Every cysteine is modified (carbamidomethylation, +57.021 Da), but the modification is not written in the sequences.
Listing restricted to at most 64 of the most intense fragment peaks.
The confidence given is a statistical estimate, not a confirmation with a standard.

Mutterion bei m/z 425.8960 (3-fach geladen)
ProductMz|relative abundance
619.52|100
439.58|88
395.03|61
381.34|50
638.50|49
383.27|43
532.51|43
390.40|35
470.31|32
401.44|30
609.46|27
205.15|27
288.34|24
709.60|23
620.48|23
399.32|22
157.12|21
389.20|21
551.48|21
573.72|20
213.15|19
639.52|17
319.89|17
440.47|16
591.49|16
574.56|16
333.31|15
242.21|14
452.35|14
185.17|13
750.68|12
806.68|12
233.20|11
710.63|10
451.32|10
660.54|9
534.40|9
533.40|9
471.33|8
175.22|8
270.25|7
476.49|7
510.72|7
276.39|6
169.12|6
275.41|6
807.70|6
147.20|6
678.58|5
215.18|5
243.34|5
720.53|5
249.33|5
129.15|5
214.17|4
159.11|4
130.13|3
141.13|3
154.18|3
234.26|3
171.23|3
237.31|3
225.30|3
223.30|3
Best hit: [+26.0157]-EGWAPASYLKK (moderate)
Observed mass: 1274.666 Da
Assignments: y1 147.20, imm(W) 159.11, a2 185.17, b2 213.15, y4^2+ 276.39, b6^2+ or y5^2+ 319.89, b3-18 381.34, y7-18^2+ 395.03, b3 399.32, y8^2+ 439.58, b4-18 452.35, b4 470.31, b4 iso1 471.33, y9^2+ 532.51, y4-17 534.40, y4 551.48, y5 638.50, y5 iso1 639.52, y6 709.60, y6 iso1 710.63, y7 806.68, y7 iso1 807.70

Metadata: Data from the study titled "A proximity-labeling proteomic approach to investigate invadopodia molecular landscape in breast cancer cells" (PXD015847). Biological source: Homo sapiens. The sample: strain: MDA-MB-231; material: cells; extract: avidin pulldown of biotinylated proteins. Peptides were produced with trypsin as the protease. The experiment used LTQ Orbitrap Velos as its mass spectrometer. Low-resolution MS/MS; allow 0.5 m/z on fragment masses.